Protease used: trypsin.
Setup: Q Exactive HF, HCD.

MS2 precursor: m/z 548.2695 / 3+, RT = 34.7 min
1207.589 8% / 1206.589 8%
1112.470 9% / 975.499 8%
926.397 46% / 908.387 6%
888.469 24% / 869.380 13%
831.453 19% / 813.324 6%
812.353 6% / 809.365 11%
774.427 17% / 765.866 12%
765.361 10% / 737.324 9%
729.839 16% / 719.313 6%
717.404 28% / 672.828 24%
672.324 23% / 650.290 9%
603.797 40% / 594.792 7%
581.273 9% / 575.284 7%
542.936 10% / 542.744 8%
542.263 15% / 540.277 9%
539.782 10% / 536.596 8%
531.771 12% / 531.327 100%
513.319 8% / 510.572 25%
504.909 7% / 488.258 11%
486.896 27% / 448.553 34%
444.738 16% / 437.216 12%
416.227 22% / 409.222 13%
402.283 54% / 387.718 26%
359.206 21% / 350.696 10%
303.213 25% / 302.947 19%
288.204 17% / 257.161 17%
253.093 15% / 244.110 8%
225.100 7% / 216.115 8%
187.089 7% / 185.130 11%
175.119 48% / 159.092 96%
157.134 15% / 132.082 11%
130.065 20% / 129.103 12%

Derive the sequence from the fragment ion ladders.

The neutral mass calculated from the precursor m/z 548.2695 and charge 3+ is 1641.787 Da.

From the C-terminus, the y series, with water plus one proton (19.018) as its origin:
y1 175.119: +156.101 = R
y2 303.213: +128.094 = K
y3 402.283: +99.070 = V
y4 531.327: +129.044 = E
y5 717.404: +186.077 = W
y6 774.427: +57.023 = G
y7 831.453: +57.026 = G
y8 888.469: +57.016 = G
y9 975.499: +87.030 = S
y 1206.589: +231.090 = a gap, not read here
Last y -> MH+ (whole peptide): 436.20 = a gap, not read here

The b-ion series, read from the N-terminus, with a start of 1.007 (one proton):
b2 185.130: +184.123 = a mass that would fit A + L/I
b4 437.216: +252.086 = a mass that would fit D + H
b6 581.273: +144.057 = a mass that would fit G + S
b 812.353: +231.080 = a mass that would fit A + C(+57.02)
b 869.380: +57.027 = G
b 926.397: +57.017 = G
b 1112.470: +186.073 = W

Between the cleavages of b 581.273 and y 975.499, by the precursor mass: 87.03 = S

So far the sequence reads [gap 184.123][gap 252.086][gap 144.057]SSGGGWEVKR, with masses in place of the unread parts.

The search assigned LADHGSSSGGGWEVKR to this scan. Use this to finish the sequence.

184.123 = LA (calculated 184.121)
252.086 = DH (calculated 252.086)
144.057 = GS (calculated 144.053)
The whole peptide comes to 1641.786 Da, against 1641.787 measured.

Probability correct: 99%
Peaks accounted for: 157.134 [a2], 159.092 [imm W], 175.119 [y1], 185.130 [b2], 216.115 [int(GW-CO)], 225.100 [int(DH-CO)], 244.110 [int(GW)], 253.093 [int(DH)], 257.161 [y4-H2O++], 303.213 [y2], 350.696 [y5-NH3++], 359.206 [y5++], 387.718 [y6++], 402.283 [y3], 409.222 [a4], 416.227 [y7++], 437.216 [b4], 444.738 [y8++], 448.553 [y13+++], 486.896 [y14+++], 488.258 [y9++], 510.572 [y15+++], 513.319 [y4-H2O], 531.327 [y4], 531.771 [y10++], 542.263 [p-H2O+++], 575.284 [y11++], 581.273 [b6], 594.792 [y12-H2O++], 603.797 [y12++], 650.290 [b7-H2O], 672.324 [y13++], 672.828 [y13++ M+1], 717.404 [y5], 729.839 [y14++], 737.324 [b8-H2O], 765.361 [y15++], 765.866 [y15++ M+1], 774.427 [y6], 812.353 [b9], 831.453 [y7], 869.380 [b10], 888.469 [y8], 908.387 [b11-H2O], 926.397 [b11], 975.499 [y9], 1112.470 [b12], 1206.589 [y12], 1207.589 [y12 M+1]